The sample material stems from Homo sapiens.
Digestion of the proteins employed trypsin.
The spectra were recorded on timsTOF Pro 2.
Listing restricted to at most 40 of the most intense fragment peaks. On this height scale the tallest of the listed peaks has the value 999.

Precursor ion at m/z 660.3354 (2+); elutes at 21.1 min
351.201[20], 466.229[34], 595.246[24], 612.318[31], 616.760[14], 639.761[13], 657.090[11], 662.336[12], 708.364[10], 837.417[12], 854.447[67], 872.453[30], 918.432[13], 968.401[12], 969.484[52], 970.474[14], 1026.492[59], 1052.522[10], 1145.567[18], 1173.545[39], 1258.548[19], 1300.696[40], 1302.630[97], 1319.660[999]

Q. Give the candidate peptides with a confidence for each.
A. RAQQQLEN(+0.98)GFK
Chance of being right: 99%

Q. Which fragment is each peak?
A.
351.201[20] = y3, 466.229[34] = y4, 595.246[24] = ?, 612.318[31] = b5, 616.760[14] = ?, 639.761[13] = ?, 657.090[11] = ?, 662.336[12] = ?, 708.364[10] = y6, 837.417[12] = b7-NH3, 854.447[67] = b7, 872.453[30] = ?, 918.432[13] = ?, 968.401[12] = ?, 969.484[52] = b8, 970.474[14] = ?, 1026.492[59] = b9, 1052.522[10] = ?, 1145.567[18] = y10-H2O, 1173.545[39] = b10, 1258.548[19] = ?, 1300.696[40] = ?, 1302.630[97] = ?, 1319.660[999] = precursor

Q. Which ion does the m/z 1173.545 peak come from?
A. The m/z 1173.545 peak is b10, meaning the first 10 residues (RAQQQLENGF), charge 1+.

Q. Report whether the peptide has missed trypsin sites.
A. Cleavage was missed after R1, for a total of 1.

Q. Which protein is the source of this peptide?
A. Cdc42-interacting protein 4 (TRIP10, Q15642), residues 122 to 132.

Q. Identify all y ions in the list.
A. y3, y4 and y6.